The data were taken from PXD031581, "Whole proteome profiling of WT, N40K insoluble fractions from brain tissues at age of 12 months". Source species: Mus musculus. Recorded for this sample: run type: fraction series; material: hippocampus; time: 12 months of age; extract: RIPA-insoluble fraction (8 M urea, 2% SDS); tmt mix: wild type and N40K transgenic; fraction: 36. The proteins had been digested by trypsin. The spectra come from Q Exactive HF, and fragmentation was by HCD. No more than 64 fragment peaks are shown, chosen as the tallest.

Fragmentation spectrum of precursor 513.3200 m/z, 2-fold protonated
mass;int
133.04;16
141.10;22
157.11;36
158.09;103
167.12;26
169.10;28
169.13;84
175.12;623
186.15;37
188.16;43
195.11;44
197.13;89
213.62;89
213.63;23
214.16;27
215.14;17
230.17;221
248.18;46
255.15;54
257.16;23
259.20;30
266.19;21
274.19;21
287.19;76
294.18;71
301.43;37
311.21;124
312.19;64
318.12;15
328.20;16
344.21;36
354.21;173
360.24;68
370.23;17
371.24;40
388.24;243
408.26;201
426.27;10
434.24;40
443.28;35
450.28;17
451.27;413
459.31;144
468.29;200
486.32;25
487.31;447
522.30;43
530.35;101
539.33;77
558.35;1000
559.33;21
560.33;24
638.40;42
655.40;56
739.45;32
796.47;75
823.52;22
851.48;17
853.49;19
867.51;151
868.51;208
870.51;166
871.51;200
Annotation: 175.12 y1 | 274.19 y2 | 371.24 y3 | 468.29 y4 | 539.33 y5 | 638.40 y6 | 739.45 y7 | 370.23 y7^2 | 287.19 b1 | 388.24 b2 | 487.31 b3 | 558.35 b4 | 655.40 b5 | 157.11 y1-18 | 158.09 y1-17 | 257.16 y2-17 | 354.21 y3-17 | 450.28 y4-18 | 451.27 y4-17 | 522.30 y5-17 | 259.20 a1 | 360.24 a2 | 459.31 a3 | 530.35 a4 | 141.10 int AP-28 | 167.12 int PP-28 | 169.10 int AP | 169.13 int PV-28 | 195.11 int PP | 197.13 int PV | 294.18 int PPV | 230.17 tag ion
Peptide call: (+229.16)-GTVAPPVR [0.99]
PTMs: a TMT 6/10/11-plex tag on the N-terminus | Calculated monoisotopic mass: 1024.6232 Da | Precursor mass error: +2.2 ppm | Share of listed intensity explained: 71% | Cleavages seen: 7 of 7 | Species: Mus musculus | Precursor neutral mass: 1024.625 Da | Stretches of unproven order: none